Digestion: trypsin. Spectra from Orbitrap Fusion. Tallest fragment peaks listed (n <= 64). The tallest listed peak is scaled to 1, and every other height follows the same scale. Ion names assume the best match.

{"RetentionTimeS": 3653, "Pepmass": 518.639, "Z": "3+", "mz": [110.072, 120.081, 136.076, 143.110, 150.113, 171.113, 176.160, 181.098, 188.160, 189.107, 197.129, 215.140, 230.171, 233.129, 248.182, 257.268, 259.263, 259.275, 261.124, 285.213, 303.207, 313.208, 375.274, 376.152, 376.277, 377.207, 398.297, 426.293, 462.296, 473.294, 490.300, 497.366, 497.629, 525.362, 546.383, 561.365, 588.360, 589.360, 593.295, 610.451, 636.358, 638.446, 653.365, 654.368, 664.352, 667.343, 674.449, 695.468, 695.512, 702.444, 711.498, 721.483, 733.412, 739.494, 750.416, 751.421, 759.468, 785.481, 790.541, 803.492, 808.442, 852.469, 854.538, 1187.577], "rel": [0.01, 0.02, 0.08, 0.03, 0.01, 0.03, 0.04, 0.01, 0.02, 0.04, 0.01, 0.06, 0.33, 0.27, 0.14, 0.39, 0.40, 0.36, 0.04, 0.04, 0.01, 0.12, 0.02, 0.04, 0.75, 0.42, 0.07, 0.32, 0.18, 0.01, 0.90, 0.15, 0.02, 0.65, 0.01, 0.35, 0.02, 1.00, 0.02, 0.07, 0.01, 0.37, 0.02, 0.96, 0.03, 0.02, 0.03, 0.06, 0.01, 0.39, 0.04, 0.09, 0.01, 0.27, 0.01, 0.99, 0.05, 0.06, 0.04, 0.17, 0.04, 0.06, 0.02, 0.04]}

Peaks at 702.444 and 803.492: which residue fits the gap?
Between the peaks lies a gap of 101.048, matching threonine (T), for which the residue mass is 101.048.

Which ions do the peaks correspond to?
376.277: y1, 654.368: y3, 751.421: y4, 852.469: y5, 377.207: b1, 589.360: b3, 702.444: b4, 803.492: b5, 473.294: y2-H2O, 636.358: y3-H2O, 733.412: y4-H2O, 426.293: b2-CH4SO, 525.362: b3-CH4SO, 638.446: b4-CH4SO, 739.494: b5-CH4SO, 785.481: b5-H2O, 462.296: a2, 561.365: a3, 674.449: a4, 197.129: internal IT-H2O, 215.140: internal IT, 233.129: internal PY-CO, 261.124: internal PY, 376.152: internal PYD, 136.076: imm. Y, 230.171: intact tag

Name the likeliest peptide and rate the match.
[TMT6plex]-M[Oxidation]LVITPYDK[TMT6plex] (prob. 0.99)

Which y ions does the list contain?
y1, y3, y4 and y5.

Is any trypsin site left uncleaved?
No.

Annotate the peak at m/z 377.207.
For m/z 377.207, the assignment is b1: the first residue (M), charge 1+.